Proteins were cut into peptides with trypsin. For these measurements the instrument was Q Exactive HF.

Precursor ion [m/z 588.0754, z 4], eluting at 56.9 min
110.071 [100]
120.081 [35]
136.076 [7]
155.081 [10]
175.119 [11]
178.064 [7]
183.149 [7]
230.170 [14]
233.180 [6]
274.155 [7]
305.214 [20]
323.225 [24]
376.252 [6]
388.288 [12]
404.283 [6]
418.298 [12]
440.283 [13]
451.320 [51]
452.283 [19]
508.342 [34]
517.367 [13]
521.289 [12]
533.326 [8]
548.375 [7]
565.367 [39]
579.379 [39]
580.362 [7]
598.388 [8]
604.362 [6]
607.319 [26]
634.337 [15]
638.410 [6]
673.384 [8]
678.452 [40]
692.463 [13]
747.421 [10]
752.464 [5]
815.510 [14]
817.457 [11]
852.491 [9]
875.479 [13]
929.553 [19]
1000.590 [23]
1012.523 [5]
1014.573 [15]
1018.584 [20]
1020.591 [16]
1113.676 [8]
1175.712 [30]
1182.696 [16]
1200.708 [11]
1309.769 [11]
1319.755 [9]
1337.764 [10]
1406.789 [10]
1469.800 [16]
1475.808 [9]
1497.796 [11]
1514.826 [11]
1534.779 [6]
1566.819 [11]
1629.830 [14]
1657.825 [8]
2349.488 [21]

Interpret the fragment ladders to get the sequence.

The precursor at m/z 588.0754 with charge 4+ has a neutral mass of 2348.272 Da.

y series (read from the C-terminus; start 19.018, water plus a proton):
y1 451.320: +432.302 = K(+304.21)
y2 508.342: +57.022 = G
y3 579.379: +71.037 = A
y4 692.463: +113.084 = L/I
y5 852.491: +160.028 = C(+57.02)
y6 1012.523: +160.032 = C(+57.02)
y? 1534.779: +522.256 = a gap, left open
Difference between MH+ and the last y ion: 814.50 = a gap, left open

b ions: N-terminus first, starting mass one proton (1.007):
b1 452.283: +451.276 = F with the terminal +304.21
b2 565.367: +113.084 = L/I
b3 678.452: +113.085 = L/I
b4 815.510: +137.058 = H
b5 929.553: +114.043 = N
b6 1000.590: +71.037 = A
b7 1113.676: +113.086 = L/I
b8 1200.708: +87.032 = S
b9 1337.764: +137.056 = H
b10 1497.796: +160.032 = C(+57.02)
b11 1657.825: +160.029 = C(+57.02)

The match is [TMTpro]-FIIHNALSHC[Carbamidomethyl]C[Carbamidomethyl]LAGK[TMTpro] (calculated mass 2348.274 Da). These steps cannot tell L from I.

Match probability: 0.99
Marked peaks: y1 +K[TMTpro] (451.320) | y2 +G (508.342) | y3 +A (579.379) | y4 +L (692.463) | y5 +C[Carbamidomethyl] (852.491) | y6 +C[Carbamidomethyl] (1012.523) | y11 (1534.779) | b1 +[TMTpro]-F (452.283) | b2 +I (565.367) | b3 +I (678.452) | b4 +H (815.510) | b5 +N (929.553) | b6 +A (1000.590) | b7 +L (1113.676) | b8 +S (1200.708) | b9 +H (1337.764) | b10 +C[Carbamidomethyl] (1497.796) | b11 +C[Carbamidomethyl] (1657.825) | b8-H2O (1182.696) | b9-H2O (1319.755) | a9 (1309.769) | a10 (1469.800) | a11 (1629.830) | H immonium (110.071) | F immonium (120.081) | whole tag (305.214)